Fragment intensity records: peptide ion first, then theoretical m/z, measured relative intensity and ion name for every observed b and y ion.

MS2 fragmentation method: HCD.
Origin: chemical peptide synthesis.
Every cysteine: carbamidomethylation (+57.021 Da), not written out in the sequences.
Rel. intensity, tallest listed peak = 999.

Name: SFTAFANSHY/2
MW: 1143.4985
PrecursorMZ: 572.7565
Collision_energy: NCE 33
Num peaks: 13
182.0812 40 y1
235.1077 669 b2
319.1401 639 y2
336.1554 270 b3
369.6639 70 y6 2+
406.1721 300 y3
407.1925 60 b4
520.2150 330 y4
554.2609 10 b5
591.2521 639 y5
738.3206 999 y6
809.3577 549 y7
910.4053 729 y8

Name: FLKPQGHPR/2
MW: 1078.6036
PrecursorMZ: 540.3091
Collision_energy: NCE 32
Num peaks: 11
175.1190 20 y1
261.1598 50 b2
272.1717 50 y2
346.1854 120 y6 2+
410.2328 310 y7 2+
466.2521 40 y4
466.7749 40 y8 2+
594.3107 40 y5
691.3634 999 y6
808.4464 20 b7
819.4584 110 y7

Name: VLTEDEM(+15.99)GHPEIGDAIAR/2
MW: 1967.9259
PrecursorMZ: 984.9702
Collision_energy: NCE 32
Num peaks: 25
175.1190 80 y1
213.1598 60 b2
246.1561 30 y2
314.2074 20 b3
359.2401 30 y3
430.2773 230 y4
545.3042 30 y5
602.3256 120 y6
641.8141 40 y12 2+
706.3354 30 y13 2+
715.4097 90 y7
763.8488 40 y14 2+
828.3701 30 y15 2+
844.4523 40 y8
878.8940 120 y16 2+
935.4360 50 y17 2+
941.5051 999 y9
1028.4353 120 b9
1078.5640 90 y10
1135.5854 160 y11
1254.5306 30 b11
1282.6208 40 y12
1367.6147 20 b12
1526.6904 20 y14
1539.6632 20 b14

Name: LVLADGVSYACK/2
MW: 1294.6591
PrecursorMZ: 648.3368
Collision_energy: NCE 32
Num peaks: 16
147.1128 40 y1
213.1598 999 b2
307.1435 290 y2
326.2438 190 b3
378.1806 260 y3
397.2809 30 b4
512.3079 10 b5
541.2439 170 y4
542.2606 40 y10 2+
628.2759 430 y5
727.3444 60 y6
784.3658 330 y7
899.3928 440 y8
970.4299 480 y9
1083.5139 490 y10
1182.5823 30 y11

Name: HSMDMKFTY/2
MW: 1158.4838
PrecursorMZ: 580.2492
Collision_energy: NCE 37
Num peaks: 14
182.0812 709 y1
225.0982 989 b2
283.1288 579 y2
345.1700 20 y5 2+
356.1387 140 b3
365.6542 20 b6 2+
439.1884 80 b7 2+
471.1656 999 b4
489.7122 50 b8 2+
558.2922 70 y4
602.2061 569 b5
689.3327 30 y5
730.3011 220 b6
877.3695 20 b7

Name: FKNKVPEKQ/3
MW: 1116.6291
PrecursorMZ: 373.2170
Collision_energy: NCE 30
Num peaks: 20
147.0764 190 y1
251.1370 390 y4 2+
259.6579 50 b4 2+
275.1714 589 y2
276.1707 210 b2
309.1921 380 b5 2+
357.7185 10 b6 2+
364.7187 20 y6 2+
390.2136 130 b3
404.2140 140 y3
421.7402 40 y7 2+
422.2398 40 b7 2+
485.7876 80 y8 2+
486.2873 50 b8 2+
501.2667 999 y4
518.3085 150 b4
600.3351 190 y5
617.3770 40 b5
728.4301 10 y6
842.4730 20 y7

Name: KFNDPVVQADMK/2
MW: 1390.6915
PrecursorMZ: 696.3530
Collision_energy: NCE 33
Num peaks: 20
147.1128 339 y1
276.1707 151 b2
278.1533 697 y2
390.2136 94 b3
393.1802 132 y3
444.2364 19 y8 2+
464.2173 264 y4
500.2665 38 b9 2+
505.2405 641 b4
592.2759 226 y5
691.3444 207 y6
701.3617 151 b6
790.4128 94 y7
800.4301 188 b7
887.4655 999 y8
1002.4924 132 y9
1114.5527 283 b10
1116.5354 264 y10
1245.5933 38 b11
1263.6038 207 y11

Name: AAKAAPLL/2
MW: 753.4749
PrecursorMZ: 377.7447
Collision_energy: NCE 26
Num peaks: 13
132.1019 999 y1
143.0815 100 b2
245.1860 100 y2
255.6554 729 b6 2+
271.1765 70 b3
312.1974 20 b7 2+
342.2136 60 b4
342.2387 80 y3
413.2507 939 b5
510.3035 470 b6
612.4079 120 y6
623.3875 859 b7
683.4450 60 y7

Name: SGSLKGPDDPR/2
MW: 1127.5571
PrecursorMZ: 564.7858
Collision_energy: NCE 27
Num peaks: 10
175.1190 10 y1
232.0928 20 b3
272.1717 999 y2
345.1768 30 b4
473.2718 30 b5
530.2933 20 b6
656.2998 60 y6
742.3730 20 b8
784.3948 10 y7
857.4000 579 b9

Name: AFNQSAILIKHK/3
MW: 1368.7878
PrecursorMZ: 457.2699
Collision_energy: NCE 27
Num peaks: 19
147.1128 220 y1
219.1128 250 b2
284.1717 180 y2
319.7210 30 y5 2+
333.1557 50 b3
376.2631 30 y6 2+
411.7816 30 y7 2+
412.2667 120 y3
455.2976 140 y8 2+
519.3269 170 y9 2+
525.3508 130 y4
576.3484 999 y10 2+
612.3484 30 b11 2+
638.4348 210 y5
649.8826 150 y11 2+
732.3675 20 b7
751.5189 110 y6
822.5560 110 y7
909.5880 180 y8